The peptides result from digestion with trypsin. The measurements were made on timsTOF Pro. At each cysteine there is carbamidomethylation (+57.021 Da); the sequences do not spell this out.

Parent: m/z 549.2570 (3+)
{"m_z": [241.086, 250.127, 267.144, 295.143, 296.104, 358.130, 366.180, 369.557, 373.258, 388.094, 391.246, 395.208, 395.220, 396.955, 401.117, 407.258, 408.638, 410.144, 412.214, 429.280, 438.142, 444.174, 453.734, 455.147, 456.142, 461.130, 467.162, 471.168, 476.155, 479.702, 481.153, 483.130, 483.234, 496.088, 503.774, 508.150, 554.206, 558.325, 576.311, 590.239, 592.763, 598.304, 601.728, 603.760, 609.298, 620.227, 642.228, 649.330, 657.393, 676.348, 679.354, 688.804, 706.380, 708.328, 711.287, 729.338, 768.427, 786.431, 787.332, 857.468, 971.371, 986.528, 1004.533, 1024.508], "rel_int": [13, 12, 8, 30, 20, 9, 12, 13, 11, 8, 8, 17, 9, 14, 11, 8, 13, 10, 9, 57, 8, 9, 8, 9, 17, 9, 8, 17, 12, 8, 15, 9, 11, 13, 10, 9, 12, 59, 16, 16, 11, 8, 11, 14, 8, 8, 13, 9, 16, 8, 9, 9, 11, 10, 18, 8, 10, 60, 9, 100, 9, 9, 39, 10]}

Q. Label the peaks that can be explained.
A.
ion	m/z
y4+	429.280
y5+	558.325
y6+	657.393
y7+	786.431
y8+	857.468
y9+	1004.533
y10++	576.311
b5+	642.228
y7-H2O+	768.427
y9-H2O+	986.528
y11-NH3++	649.330
y12-NH3++	729.338
b8-H2O+	971.371
int FF	295.143
int FFA	366.180
int EGPK	412.214
int NCY	438.142
int CYF	471.168

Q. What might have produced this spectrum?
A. GNCYFFAEVEGPKK (secure)

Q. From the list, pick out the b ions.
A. b5.

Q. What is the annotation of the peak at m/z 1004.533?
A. At m/z 1004.533 the ion is y9+, which denotes the last 9 residues (FAEVEGPKK), charge 1+.